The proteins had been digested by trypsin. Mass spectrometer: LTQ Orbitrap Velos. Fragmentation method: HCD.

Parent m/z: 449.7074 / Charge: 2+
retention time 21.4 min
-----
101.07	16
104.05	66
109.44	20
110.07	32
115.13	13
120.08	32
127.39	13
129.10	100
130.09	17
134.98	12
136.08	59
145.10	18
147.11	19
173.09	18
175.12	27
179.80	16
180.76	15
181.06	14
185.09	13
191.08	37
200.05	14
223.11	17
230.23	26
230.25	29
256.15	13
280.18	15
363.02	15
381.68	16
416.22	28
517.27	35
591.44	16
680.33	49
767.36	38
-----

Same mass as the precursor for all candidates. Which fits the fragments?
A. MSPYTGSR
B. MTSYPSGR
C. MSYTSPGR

C
Compare the matched b and y ions: 3 for A, 3 for B and 5 for C.

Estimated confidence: 0.99
Ion assignments: immonium M (104.05), immonium Y (136.08), y1 (175.12), a2 (191.08), y4 (416.22), y5 (517.27), y6 (680.33), y7 (767.36)